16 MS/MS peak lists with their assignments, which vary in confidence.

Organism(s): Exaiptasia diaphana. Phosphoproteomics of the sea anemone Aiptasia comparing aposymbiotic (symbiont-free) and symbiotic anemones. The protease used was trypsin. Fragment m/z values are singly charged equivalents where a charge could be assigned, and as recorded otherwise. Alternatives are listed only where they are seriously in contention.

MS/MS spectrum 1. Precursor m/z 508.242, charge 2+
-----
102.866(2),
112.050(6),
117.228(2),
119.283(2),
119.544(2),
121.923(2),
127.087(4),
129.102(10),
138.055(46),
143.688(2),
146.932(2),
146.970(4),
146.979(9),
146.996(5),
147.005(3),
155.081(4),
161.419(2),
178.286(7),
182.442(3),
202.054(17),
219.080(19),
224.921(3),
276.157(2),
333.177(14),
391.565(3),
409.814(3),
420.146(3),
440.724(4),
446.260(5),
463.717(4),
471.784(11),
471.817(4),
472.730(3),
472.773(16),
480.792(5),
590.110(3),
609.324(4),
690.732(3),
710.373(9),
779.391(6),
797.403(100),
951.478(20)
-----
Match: AM(ox)STYLGEK
How sure: 99%
Other contenders: none
Molecular formula: C43H70N10O16S
Theoretical neutral mass: 1014.4692 Da
Species: Exaiptasia diaphana
Matched peaks:
y7	797.403
b2	219.080
y3	333.177
y1-H2O	129.102
y6	710.373
y7-H2O	779.391
y4	446.260
y8-H2O++	463.717
y5	609.324
b2-CH4SO	155.081
y2	276.157

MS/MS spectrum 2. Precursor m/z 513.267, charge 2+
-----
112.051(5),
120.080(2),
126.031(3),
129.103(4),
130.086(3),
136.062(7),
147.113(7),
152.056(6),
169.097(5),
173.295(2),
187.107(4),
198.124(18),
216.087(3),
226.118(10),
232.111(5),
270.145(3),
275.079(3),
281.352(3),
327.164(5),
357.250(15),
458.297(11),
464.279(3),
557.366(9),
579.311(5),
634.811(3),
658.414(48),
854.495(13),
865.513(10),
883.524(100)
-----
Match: T(ph)SVTVTPIK
How sure: 50%
Other contenders: TS(ph)VTVTPIK (confidence 45%)
Matched peaks, assuming the first:
y6	658.414
y3	357.250
y4	458.297
y5	557.366
y1	147.113
y1-H2O	129.103
b3-H3PO4	270.145
parent-H3PO4++	464.279
y1-NH3	130.086

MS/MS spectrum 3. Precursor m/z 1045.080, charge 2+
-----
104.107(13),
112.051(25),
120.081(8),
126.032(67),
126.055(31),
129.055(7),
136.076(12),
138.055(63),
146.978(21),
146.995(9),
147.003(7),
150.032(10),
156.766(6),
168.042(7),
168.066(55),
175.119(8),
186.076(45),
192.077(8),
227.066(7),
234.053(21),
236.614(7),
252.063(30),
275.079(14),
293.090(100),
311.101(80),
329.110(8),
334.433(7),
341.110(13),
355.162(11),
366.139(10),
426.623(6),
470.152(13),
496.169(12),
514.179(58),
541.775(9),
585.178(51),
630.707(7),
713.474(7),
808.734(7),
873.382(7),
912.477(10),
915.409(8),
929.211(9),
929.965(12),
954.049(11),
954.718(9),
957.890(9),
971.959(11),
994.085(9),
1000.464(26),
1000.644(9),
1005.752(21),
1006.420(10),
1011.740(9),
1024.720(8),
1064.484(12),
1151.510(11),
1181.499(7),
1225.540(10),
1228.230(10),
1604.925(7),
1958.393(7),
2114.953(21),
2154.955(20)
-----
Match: not identified

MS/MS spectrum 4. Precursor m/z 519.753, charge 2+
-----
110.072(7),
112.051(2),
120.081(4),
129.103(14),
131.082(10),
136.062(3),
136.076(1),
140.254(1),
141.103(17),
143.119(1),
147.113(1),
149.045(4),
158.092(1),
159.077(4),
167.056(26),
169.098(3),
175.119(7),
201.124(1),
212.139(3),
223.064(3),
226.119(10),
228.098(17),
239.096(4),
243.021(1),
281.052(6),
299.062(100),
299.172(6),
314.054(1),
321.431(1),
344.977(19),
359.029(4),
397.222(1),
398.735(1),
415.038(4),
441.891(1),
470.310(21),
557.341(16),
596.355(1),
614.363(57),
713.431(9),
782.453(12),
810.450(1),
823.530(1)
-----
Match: SAS(ph)VGSPVVR
How sure: 98%
Other contenders: none
Molecular formula: C40H72N13O17P
Theoretical neutral mass: 1037.4907 Da
Species: Exaiptasia diaphana
Matched peaks:
y6	614.363
y4	470.310
b3-H3PO4	228.098
y5	557.341
y8-H3PO4	782.453
a2	131.082
y7	713.431
y1	175.119
y6-NH3++	299.172
b2	159.077
y6-H2O	596.355
y1-NH3	158.092

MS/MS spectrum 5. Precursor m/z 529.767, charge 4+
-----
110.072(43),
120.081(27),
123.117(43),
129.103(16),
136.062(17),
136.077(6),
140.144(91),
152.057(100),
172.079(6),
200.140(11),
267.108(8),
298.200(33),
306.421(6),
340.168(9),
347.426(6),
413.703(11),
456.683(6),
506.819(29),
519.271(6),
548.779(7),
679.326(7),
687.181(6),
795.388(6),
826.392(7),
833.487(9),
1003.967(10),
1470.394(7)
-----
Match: GSAIHEIGHAIGFFHEHTR
How sure: 60%
Other contenders: none
Matched peaks:
imm H	110.072
imm F	120.081
y6++	413.703
y5++	340.168
y5	679.326
y6	826.392

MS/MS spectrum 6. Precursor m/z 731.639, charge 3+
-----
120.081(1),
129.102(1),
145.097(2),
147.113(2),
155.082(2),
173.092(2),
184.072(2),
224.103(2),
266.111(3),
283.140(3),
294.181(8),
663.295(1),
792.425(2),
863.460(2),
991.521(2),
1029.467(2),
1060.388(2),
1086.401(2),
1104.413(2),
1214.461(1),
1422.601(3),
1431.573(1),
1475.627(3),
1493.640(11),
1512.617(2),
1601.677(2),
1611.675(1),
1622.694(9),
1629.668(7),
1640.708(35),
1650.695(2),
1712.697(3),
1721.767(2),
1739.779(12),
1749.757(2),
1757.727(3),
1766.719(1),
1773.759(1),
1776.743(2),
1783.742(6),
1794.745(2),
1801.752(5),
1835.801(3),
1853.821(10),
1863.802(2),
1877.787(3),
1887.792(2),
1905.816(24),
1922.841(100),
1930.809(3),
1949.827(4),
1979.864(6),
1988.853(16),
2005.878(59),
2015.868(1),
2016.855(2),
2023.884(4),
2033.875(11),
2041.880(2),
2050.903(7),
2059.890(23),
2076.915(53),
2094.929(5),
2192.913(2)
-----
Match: no reliable match

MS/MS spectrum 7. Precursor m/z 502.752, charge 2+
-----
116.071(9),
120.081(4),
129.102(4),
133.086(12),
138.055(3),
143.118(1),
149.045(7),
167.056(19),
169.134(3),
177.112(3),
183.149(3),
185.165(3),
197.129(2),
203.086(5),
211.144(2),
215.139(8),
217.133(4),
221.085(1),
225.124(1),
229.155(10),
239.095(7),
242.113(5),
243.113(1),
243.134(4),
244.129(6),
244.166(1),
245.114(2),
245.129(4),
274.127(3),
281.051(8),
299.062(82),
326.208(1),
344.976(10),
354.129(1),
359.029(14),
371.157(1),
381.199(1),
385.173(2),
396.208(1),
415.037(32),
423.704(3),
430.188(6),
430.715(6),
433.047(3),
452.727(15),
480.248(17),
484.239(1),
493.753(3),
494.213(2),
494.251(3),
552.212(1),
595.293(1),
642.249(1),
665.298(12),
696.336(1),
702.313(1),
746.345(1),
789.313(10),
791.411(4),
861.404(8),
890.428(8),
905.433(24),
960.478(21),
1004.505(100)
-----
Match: unassigned

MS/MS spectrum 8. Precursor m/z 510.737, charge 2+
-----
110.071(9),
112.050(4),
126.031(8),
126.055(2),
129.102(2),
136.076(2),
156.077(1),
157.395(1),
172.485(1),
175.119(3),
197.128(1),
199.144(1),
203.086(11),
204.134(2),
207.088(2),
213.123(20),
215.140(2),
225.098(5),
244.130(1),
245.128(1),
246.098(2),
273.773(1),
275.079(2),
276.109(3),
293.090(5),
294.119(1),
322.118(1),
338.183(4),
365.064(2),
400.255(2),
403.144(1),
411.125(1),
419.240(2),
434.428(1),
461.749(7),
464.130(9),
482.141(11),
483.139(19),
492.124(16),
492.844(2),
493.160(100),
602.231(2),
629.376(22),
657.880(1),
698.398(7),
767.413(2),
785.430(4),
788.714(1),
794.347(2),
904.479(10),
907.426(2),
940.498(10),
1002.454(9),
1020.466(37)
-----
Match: HSS(ph)PLPFR
How sure: 80%
Other contenders: none
Matched peaks:
parent	1020.466
y5	629.376
imm H	110.071
parent-H3PO4++	461.749
y6-H3PO4	698.398
b2	225.098
y7-H3PO4	785.430
y1	175.119
y3	419.240
b2-H2O	207.088
b5	602.231
b3-H3PO4	294.119

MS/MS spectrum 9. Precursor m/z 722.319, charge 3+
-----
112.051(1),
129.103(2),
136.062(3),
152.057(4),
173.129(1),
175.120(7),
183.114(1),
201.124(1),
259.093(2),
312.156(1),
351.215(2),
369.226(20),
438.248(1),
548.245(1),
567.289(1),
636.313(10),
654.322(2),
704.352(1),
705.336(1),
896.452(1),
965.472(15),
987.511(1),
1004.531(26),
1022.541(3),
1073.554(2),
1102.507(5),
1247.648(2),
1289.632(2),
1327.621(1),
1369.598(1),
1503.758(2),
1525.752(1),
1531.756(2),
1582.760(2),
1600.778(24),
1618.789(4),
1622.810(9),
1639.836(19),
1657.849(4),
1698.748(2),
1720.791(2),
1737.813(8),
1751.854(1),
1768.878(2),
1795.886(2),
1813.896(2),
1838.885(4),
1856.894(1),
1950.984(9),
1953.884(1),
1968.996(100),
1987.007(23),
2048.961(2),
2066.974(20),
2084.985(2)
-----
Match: ISEPPRSES(ph)PPRSES(ph)PPR
How sure: 98%
Other contenders: none
Molecular formula: C84H139N27O36P2
Theoretical neutral mass: 2163.9351 Da
Matched peaks:
y9-H3PO4	1004.531
y3	369.226
b9-H3PO4	965.472
y15-H3PO4	1737.813
y1	175.120
y9	1102.507
b14-H3PO4	1531.756
b15-H3PO4	1698.748
y3-H2O	351.215
y6-H3PO4	654.322
b2-H2O	183.114
b2	201.124
y17-H3PO4	1953.884
y5-H3PO4	567.289
b3-H2O	312.156
a2	173.129
y4-H3PO4	438.248
b8	896.452

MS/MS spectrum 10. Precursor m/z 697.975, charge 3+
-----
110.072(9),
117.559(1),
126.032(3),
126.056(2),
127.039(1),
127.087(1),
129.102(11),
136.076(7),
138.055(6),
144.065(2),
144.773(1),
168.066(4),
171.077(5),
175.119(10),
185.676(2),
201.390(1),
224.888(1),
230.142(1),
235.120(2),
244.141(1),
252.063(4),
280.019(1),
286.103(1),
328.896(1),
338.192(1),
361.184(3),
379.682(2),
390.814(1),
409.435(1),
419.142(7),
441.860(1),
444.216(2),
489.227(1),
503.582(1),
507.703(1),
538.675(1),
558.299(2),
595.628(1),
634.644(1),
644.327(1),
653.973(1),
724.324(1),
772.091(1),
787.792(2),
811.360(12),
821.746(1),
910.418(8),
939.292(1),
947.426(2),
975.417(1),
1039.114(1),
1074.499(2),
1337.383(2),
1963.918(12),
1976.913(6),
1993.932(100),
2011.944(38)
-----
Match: RSSRPHSMY(ph)VSYAEGER
How sure: 40%
Other contenders: RSSRPHS(ph)MYVSYAEGER (confidence 35%); RSS(ph)RPHSMYVSYAEGER (confidence 15%)
Species: Exaiptasia diaphana
Matched peaks, assuming the first:
y7	811.360
y1	175.119
imm H	110.072
imm Y	136.076
y3	361.184
y6	724.324
b2	244.141

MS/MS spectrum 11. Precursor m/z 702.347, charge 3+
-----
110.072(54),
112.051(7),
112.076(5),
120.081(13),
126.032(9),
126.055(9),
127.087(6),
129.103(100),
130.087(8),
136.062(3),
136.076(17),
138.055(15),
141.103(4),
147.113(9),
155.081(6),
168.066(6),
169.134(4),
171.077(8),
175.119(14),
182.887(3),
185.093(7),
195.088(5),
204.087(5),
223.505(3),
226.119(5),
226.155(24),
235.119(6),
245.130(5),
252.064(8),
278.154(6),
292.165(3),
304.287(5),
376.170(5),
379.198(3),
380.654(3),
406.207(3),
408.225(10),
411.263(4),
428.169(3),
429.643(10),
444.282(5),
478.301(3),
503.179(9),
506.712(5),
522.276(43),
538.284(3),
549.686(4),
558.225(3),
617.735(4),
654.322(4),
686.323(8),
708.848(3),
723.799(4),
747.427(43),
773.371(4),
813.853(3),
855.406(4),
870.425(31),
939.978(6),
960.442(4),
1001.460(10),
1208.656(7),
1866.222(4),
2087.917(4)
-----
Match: KYSTS(ph)HLDAFKPKPFMK
How sure: 60%
Other contenders: KYST(ph)SHLDAFKPKPFMK (confidence 30%)
Species: Exaiptasia diaphana
Matched peaks, assuming the first:
y1-H2O	129.103
imm H	110.072
y4	522.276
y6	747.427
imm Y	136.076
imm F	120.081
y1	147.113
y1-NH3	130.087
b6-H3PO4	686.323
y10	1208.656
y16-H3PO4++	939.978
y2	278.154
b8++	506.712
int(PFM)	376.170
y14-NH3++	855.406
b2	292.165
b3	379.198

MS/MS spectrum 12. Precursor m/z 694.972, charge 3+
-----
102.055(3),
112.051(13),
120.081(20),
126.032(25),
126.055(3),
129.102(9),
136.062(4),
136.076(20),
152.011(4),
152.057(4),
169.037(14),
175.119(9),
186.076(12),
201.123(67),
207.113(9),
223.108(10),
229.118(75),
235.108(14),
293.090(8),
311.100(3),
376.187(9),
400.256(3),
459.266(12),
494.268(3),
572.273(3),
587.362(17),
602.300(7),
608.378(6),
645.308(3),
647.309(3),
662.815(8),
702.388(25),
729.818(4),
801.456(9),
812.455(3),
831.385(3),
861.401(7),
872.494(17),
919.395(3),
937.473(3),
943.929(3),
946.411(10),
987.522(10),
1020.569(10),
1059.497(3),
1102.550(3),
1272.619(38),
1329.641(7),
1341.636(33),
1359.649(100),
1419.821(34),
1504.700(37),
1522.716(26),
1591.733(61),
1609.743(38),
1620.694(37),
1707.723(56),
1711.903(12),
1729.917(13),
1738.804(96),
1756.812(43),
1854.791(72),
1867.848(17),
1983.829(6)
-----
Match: VEFSYSS(ph)TDDAVDKGQVR
How sure: 70%
Other contenders: VEFSYS(ph)STDDAVDKGQVR (confidence 15%); VEFSYSST(ph)DDAVDKGQVR (confidence 10%)
Species: Exaiptasia diaphana
Matched peaks, assuming the first:
y13-H3PO4	1359.649
b2	229.118
y16	1854.791
a2	201.123
y15	1707.723
y16-H3PO4	1756.812
y12-H3PO4	1272.619
y15-H3PO4	1609.743
y14	1620.694
y14-H3PO4	1522.716
y6	702.388
imm Y	136.076
imm F	120.081
y8	872.494
y5	587.362
int(FS)	235.108
y4	459.266
y9	987.522
y7	801.456
int(FS-CO)	207.113
y1	175.119
b3	376.187
y11++	602.300
y17	1983.829
y10	1102.550
y9++	494.268
imm E	102.055

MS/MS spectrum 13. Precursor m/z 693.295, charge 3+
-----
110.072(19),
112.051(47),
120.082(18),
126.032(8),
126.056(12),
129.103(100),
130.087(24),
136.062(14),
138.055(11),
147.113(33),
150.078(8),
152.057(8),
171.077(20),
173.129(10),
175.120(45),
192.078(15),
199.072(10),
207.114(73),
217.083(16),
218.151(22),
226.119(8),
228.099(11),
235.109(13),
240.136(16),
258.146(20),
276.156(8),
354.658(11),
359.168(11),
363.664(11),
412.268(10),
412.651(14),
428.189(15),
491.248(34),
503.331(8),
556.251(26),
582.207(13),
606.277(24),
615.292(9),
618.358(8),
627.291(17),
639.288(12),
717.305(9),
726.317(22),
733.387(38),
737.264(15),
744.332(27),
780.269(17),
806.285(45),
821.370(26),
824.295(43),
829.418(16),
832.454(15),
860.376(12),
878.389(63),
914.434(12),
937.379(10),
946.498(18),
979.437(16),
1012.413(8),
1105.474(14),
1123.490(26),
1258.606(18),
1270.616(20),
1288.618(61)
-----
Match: RSDS(ph)QTSIGSTGSQDGSEAK
How sure: 65%
Other contenders: RS(ph)DSQTSIGSTGSQDGSEAK (confidence 30%)
Species: Exaiptasia diaphana
Matched peaks, assuming the first:
y1-H2O	129.103
y9	878.389
b7-H2O	824.295
y5	491.248
y1	147.113
b7-H3PO4	744.332
y12	1123.490
b5-H3PO4	556.251
y8	821.370
y1-NH3	130.087
y6	606.277
y2	218.151
int(SIG)	258.146
y10	979.437
int(SIG-H2O)	240.136
b4-H3PO4	428.189
b6-H2O	737.264
b7-H2O++	412.651
y12-H2O	1105.474
b9-H3PO4	914.434
y9-H2O	860.376
b3	359.168
b8-H2O	937.379
y7-NH3	717.305
b9	1012.413

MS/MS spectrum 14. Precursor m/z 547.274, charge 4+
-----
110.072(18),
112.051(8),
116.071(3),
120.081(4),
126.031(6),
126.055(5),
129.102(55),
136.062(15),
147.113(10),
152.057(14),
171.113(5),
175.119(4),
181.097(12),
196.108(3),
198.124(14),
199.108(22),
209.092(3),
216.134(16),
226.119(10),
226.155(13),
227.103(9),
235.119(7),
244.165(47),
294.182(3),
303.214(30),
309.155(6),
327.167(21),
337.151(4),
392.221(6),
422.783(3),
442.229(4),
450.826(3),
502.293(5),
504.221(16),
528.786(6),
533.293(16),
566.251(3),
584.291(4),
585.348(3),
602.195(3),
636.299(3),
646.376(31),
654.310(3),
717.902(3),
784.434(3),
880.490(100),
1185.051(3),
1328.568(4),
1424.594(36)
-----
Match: T(ph)PSKEEPESKIPHLSTTPK
How sure: 50%
Other contenders: TPS(ph)KEEPESKIPHLSTTPK (confidence 35%)
Matched peaks, assuming the first:
y8	880.490
y1-H2O	129.102
y2	244.165
y6	646.376
imm H	110.072
y5	533.293
y2-H2O	226.155
b2-H3PO4	181.097
y1	147.113
y7++	392.221
int(PSKE)	442.229
b6-H3PO4	654.310
y13++	717.902

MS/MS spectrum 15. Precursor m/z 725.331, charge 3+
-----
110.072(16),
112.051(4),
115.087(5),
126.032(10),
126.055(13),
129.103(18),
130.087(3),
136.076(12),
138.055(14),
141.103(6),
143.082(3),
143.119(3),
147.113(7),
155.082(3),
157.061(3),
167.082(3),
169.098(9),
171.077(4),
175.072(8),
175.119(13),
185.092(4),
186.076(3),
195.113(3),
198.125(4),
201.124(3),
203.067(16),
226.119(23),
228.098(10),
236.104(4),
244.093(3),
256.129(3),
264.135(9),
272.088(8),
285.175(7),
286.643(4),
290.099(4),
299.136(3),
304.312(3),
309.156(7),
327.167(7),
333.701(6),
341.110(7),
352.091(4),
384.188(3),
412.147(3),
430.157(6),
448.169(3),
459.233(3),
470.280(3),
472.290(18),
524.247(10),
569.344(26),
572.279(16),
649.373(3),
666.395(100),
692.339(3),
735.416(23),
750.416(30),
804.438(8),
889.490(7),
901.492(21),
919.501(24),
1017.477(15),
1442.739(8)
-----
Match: SDSSAPAPQTGSAPSS(ph)PPPTVR
How sure: 90%
Other contenders: none
Molecular formula: C87H141N26O37P
Theoretical neutral mass: 2172.9689 Da
Species: Exaiptasia diaphana
Matched peaks:
y6	666.395
y5	569.344
y9-H3PO4	919.501
y7-H3PO4	735.416
int(PQ)	226.119
y4	472.290
b2	203.067
y9	1017.477
y1	175.119
int(AP)	169.098
b3-H2O	272.088
a2	175.072
y5++	285.175
int(PQT-H2O)	309.156
int(PQT)	327.167
b5-H2O	430.157
int(AP-CO)	141.103
y6++	333.701
int(PS)	185.092
int(PQ-CO)	198.125
int(PSS(ph))	352.091
b3	290.099
int(PP)	195.113
int(PQTG)	384.188
int(PS-H2O)	167.082
y6-NH3	649.373
b5	448.169
int(TV)	201.124
int(SAP)	256.129

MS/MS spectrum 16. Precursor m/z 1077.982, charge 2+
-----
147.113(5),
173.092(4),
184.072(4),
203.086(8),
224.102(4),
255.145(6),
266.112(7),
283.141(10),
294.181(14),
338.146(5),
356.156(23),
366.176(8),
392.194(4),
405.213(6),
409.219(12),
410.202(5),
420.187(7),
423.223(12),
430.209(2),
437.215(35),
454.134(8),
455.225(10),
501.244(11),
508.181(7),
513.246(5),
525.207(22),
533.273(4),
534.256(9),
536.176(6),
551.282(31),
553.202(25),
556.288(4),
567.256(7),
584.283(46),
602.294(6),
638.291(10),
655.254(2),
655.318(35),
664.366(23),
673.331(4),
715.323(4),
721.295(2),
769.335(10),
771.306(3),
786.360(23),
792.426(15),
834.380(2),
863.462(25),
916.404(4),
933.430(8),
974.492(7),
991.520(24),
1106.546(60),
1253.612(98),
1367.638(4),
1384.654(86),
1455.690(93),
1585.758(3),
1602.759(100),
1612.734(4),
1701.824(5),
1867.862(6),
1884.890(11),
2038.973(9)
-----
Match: ATS(ph)NVFAMFDQAQIQEFK
How sure: 98%
Other contenders: none
Molecular formula: C93H140N23O32PS
Theoretical neutral mass: 2153.9493 Da
Matched peaks:
y13	1602.759
y10	1253.612
y12	1455.690
y11	1384.654
y9	1106.546
y4	551.282
y7	863.462
b5	553.202
y8	991.520
b4-H3PO4	356.156
y5	664.366
a5	525.207
y6	792.426
y2	294.181
y3	423.223
y16-H3PO4	1884.890
b5-H3PO4	455.225
y4-NH3	534.256
b4	454.134
int(AM)	203.086
y8-NH3	974.492
b5-NH3	536.176
b6-H3PO4	602.294
y3-H2O	405.213
y14	1701.824
y1	147.113
y4-H2O	533.273
b2	173.092
b7-H3PO4	673.331
y11-NH3	1367.638
b7	771.306